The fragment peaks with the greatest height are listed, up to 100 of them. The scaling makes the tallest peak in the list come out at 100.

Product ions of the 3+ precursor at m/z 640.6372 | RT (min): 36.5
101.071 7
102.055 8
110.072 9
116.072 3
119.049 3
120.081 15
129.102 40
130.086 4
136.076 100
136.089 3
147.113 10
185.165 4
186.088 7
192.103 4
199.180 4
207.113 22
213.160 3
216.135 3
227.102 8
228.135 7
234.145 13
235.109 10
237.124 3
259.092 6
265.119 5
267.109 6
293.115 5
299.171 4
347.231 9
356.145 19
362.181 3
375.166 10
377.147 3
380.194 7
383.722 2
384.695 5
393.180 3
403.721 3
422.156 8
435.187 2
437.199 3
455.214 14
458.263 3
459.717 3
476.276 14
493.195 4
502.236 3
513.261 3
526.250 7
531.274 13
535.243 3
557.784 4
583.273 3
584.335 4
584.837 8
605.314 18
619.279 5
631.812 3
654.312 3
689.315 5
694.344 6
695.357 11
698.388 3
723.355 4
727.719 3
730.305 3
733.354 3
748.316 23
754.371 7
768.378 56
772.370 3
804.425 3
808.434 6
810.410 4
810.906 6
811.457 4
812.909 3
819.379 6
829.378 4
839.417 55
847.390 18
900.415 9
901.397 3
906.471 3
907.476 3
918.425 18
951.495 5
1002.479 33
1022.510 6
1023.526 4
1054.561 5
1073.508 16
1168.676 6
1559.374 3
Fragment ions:
ion	m/z
y1+ +K	147.11
y2+ +S	234.15
y3+ +L	347.23
y4+ +E	476.28
y5+ +E	605.31
y6+ +Y	768.38
y6++	384.70
y7+ +A	839.42
y8+ +Y	1002.48
y9+ +A	1073.51
b2+ +YT	265.12
b3+ +Q	393.18
b5+ +PE	619.28
b6+ +E	748.32
b7+ +V	847.39
b8+ +A	918.43
y1-H2O+	129.10
y1-NH3+	130.09
y2-H2O+	216.14
y4-H2O+	458.26
y14-H2O++	819.38
b3-H2O+	375.17
b6-H2O+	730.31
b7-H2O+	829.38
b8-H2O+	900.42
b8-NH3+	901.40
a2+	237.12
AY-CO internal	207.11
PE internal	227.10
AY internal	235.11
EE internal	259.09
YE internal	293.12
PEE internal	356.15
YEE internal	422.16
PEEV internal	455.21
AYEE internal	493.20
PEEVA internal	526.25
YEEL internal	535.24
PEEVAY internal	689.32
Q immonium	101.07
E immonium	102.06
Y immonium	136.08
Hits:
  YTQPEEVAYAYEELSK (almost certain, 99%)
Precursor error: +3.2 ppm | Intensity explained: 72% | Cleavages seen: 13 of 15 | Protein: Fructose-bisphosphate aldolase (Celly_0650, F0RB83) | Observed mass: 1918.890 Da

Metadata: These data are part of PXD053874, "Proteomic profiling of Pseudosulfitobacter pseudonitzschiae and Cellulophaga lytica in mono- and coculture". Species in the dataset: Cellulophaga lytica and Pseudosulfitobacter pseudonitzschiae. The sample: material: cells from agar colonies; medium: RMAR agar (1.2% agar). Digestion enzyme: trypsin. MS/MS on Orbitrap Exploris 480, fragmentation by HCD.